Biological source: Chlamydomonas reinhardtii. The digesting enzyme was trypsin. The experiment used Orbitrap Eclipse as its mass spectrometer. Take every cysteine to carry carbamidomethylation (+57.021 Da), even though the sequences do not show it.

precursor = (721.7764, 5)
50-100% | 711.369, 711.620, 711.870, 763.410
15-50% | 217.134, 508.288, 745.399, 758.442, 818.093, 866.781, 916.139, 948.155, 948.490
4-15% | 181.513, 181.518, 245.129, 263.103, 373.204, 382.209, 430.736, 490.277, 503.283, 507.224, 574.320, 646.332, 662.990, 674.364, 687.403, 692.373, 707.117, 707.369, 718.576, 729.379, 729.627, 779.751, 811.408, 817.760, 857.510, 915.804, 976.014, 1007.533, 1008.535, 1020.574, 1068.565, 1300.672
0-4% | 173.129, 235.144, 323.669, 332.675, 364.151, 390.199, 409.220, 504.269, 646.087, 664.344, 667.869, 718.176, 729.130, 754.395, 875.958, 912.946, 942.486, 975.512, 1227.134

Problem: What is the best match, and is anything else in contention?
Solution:
#1 LGHTVPSAPFFDTVSVTVKDGDADKYVALALNEK [secure, 99%]

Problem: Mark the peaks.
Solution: 763.410 -> b8; 948.490 -> y26^3+ isotope; 916.139 -> y25^3+ isotope; 818.093 -> y23^3+ isotope; 866.781 -> y24^3+; 745.399 -> b8-H2O; 948.155 -> y26^3+; 758.442 -> y7; 508.288 -> b5; 382.209 -> b8^2+; 857.510 -> y8; 490.277 -> b5-H2O; 817.760 -> y23^3+; 687.403 -> y6; 1068.565 -> y20^2+; 373.204 -> b8-H2O^2+; 976.014 -> y18^2+ isotope; 1020.574 -> y9; 430.736 -> b9^2+; 915.804 -> y25^3+; 574.320 -> y5; 503.283 -> y4; 507.224 -> internal PFFD; 1008.535 -> b10 isotope; 692.373 -> b7; 1007.533 -> b10; 811.408 -> y15^2+; 674.364 -> b7-H2O; 409.220 -> b4; 390.199 -> y3; 975.512 -> y18^2+; 667.869 -> y12^2+; 504.269 -> b10^2+; 364.151 -> internal FDT; 718.176 -> precursor-H2O^5+

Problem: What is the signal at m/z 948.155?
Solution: The ion at m/z 948.155 is y26^3+, corresponding to the last 26 residues (PFFDTVSVTVKDGDADKYVALALNEK), charge 3+.

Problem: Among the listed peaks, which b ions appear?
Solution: b4, b5, b7, b8, b9 and b10.

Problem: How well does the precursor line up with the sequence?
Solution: Calculation gives m/z 721.7765, hence an error of -0.1 ppm.